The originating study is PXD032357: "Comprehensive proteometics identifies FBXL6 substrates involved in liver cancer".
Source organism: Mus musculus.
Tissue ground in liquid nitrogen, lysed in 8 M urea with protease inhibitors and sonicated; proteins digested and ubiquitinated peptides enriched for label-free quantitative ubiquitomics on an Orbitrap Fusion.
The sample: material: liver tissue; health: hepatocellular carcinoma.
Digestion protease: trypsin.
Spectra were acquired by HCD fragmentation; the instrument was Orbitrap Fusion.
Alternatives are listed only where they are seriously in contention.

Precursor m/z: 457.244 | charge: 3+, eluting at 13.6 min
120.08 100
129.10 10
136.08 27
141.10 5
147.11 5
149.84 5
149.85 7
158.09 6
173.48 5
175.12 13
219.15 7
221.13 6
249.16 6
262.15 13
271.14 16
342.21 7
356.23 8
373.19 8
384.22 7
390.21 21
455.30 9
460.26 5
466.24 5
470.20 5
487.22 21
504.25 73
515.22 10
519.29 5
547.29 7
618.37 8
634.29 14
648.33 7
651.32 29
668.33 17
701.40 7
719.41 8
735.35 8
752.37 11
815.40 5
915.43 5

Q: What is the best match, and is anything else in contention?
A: VK(+114.04)IYTFNQSR
Conf.: high, 99%

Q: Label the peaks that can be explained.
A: 120.08 -> immonium F; 504.25 -> y4+; 651.32 -> y5+; 136.08 -> immonium Y; 390.21 -> y3+; 487.22 -> y4-NH3+; 634.29 -> y5-NH3+; 262.15 -> y2+; 175.12 -> y1+; 752.37 -> y6+; 455.30 -> b3+; 618.37 -> b4+; 373.19 -> y3-NH3+; 719.41 -> b5+; 356.23 -> int. K(+114.04)I; 735.35 -> y6-NH3+; 701.40 -> b5-H2O+; 219.15 -> b3-H2O++; 342.21 -> b2+; 158.09 -> y1-NH3+; 915.43 -> y7+; 519.29 -> int. K(+114.04)IY

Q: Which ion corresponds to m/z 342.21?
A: It is b2+ at m/z 342.21: the first 2 residues (VK), charge 1+.

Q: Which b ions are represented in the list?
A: b2, b3, b4 and b5.

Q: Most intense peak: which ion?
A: The ion immonium F accounts for m/z 120.08: the immonium ion of phenylalanine.

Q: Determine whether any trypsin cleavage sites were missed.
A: Missed sites: 0.